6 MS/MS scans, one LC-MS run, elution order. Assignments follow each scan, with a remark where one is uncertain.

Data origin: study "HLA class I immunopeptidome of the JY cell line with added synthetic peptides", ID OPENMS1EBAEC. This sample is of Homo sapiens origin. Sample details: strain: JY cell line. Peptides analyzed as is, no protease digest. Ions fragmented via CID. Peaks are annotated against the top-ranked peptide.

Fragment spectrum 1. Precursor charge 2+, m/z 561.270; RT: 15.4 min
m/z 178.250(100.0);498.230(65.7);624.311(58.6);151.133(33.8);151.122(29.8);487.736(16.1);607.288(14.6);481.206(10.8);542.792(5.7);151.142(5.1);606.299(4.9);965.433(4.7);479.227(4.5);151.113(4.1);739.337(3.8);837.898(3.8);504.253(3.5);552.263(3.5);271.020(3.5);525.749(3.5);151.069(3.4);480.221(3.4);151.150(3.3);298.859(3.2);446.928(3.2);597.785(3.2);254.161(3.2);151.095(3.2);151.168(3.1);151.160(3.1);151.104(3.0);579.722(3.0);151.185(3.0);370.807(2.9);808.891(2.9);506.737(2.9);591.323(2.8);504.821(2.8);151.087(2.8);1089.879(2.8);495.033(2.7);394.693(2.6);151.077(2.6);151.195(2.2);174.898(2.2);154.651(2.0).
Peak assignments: b2 254.161, y4-17 479.227, b4-18 480.221, b4-17 481.206, b4 498.230, parent-18^2 552.263, y5-18 606.299, y5-17 607.288, y5 624.311, y6 739.337, y8 965.433
Proposed peptide: RPEDQRSSF
P(correct): 0.95
Runners-up: none
Modified residues: none | Explained intensity: 39% | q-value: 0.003 | From protein: BLOC-2 complex member HPS5 (HPS5, Q9UPZ3)

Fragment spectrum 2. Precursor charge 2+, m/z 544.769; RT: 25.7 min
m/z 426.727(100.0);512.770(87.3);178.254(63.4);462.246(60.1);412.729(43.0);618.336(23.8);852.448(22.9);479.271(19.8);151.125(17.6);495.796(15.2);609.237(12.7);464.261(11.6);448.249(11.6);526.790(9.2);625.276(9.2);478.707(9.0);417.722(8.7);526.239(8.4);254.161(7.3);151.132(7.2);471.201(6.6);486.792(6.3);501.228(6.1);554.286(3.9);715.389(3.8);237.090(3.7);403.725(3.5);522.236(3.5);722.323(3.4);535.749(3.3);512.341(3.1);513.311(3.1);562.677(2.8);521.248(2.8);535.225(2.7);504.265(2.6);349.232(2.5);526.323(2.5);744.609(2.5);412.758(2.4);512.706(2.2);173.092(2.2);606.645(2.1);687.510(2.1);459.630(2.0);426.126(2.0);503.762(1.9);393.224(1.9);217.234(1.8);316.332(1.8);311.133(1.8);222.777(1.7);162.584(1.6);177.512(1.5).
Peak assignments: none made
Proposed peptide: not identified

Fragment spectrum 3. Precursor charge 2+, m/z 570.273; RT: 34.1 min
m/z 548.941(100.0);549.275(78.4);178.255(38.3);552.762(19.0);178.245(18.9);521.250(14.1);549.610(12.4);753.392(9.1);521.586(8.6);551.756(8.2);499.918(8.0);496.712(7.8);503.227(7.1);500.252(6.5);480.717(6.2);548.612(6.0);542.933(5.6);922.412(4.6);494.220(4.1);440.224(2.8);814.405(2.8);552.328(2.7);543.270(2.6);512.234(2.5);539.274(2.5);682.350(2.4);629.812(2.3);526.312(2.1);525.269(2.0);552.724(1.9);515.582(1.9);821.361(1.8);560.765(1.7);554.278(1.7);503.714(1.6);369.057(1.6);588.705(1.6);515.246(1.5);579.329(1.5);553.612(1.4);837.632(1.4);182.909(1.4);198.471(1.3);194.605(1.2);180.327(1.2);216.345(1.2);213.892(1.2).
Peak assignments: none made
Proposed peptide: unknown

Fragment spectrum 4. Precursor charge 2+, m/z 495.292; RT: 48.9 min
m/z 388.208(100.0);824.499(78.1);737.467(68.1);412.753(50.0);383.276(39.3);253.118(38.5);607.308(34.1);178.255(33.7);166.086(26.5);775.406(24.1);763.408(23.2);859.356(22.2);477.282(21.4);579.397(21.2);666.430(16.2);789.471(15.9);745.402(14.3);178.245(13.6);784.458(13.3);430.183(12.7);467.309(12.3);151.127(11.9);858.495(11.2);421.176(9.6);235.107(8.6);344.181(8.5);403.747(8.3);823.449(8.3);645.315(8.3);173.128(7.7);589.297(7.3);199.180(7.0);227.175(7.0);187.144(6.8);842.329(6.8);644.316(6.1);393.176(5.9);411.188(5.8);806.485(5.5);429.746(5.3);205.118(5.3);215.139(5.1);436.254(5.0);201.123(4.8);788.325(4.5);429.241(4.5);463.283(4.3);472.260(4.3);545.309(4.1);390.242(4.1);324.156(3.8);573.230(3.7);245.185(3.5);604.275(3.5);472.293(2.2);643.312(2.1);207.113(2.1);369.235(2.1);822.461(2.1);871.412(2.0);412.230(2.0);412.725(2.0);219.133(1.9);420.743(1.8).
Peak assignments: y1 166.086, a2 199.180, b2 227.175, y2-18 235.107, y2 253.118, y3 324.156, b7^2 369.235, b3 383.276, y4-18 393.176, b8-18^2 403.747, y4 411.188, b8^2 412.753, y8-18^2 429.746, b5 579.397, y6-18 589.297, y6 607.308, b6 666.430, b7 737.467, y7-18 745.402, y7 763.408, b8-18 806.485, b8 824.499
Proposed peptide: LIRPVSASF
P(correct): 0.99
Runners-up: none
Modified residues: none | Explained intensity: 53% | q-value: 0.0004 | From protein: ATP synthase F(0) complex subunit C1, mitochondrial (ATP5MC1, P05496)

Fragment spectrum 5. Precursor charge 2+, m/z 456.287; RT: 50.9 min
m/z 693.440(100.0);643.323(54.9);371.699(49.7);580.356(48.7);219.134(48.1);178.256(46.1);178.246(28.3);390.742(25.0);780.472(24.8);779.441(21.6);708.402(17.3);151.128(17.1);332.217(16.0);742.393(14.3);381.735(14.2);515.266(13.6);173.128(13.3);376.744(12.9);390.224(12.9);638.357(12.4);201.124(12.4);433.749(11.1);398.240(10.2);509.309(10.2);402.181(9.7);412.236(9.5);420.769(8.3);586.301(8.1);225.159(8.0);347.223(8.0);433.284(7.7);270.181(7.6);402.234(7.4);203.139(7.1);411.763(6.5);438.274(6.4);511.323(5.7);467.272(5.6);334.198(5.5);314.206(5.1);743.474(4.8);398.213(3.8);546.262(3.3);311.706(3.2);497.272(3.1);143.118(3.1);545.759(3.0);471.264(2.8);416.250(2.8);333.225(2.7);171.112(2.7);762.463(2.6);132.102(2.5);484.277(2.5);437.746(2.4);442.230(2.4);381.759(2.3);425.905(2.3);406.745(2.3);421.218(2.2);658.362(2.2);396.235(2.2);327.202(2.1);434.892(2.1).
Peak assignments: y1 132.102, y2-18 201.124, y2 219.134, y3-18 314.206, y3 332.217, b7^2 347.223, b8-18^2 381.735, b8^2 390.742, b4 396.235, y8-18^2 411.763, y8^2 420.769, b5 467.272, b6 580.356, b7 693.440, y7 743.474, b8-18 762.463, b8 780.472
Proposed peptide: APARAILSL
P(correct): 0.99
Runners-up: none
Modified residues: none | Explained intensity: 41% | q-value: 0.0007 | From protein: Solute carrier family 23 member 2 (SLC23A2, Q9UGH3)
Likely interfering peptide: GLVGALM[+15.9949]HV (2+, m/z 456.75): b2 171.112, b3 270.181, b4 327.202, b5 398.240, y3 402.181, b6 511.323, y4 515.266, y5 586.301, y6 643.323, b7 658.362, y7 742.393

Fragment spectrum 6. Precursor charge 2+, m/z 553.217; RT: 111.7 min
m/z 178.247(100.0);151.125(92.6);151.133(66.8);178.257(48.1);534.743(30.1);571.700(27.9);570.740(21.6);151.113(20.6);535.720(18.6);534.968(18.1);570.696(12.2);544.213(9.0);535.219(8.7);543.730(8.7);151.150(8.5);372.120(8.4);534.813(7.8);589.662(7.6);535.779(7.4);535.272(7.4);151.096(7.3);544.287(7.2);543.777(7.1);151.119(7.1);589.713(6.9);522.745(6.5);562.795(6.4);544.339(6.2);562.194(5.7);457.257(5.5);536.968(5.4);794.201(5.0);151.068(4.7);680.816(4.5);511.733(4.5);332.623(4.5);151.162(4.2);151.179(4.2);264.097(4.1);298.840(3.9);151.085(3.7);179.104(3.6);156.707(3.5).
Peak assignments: none made
Proposed peptide: not identified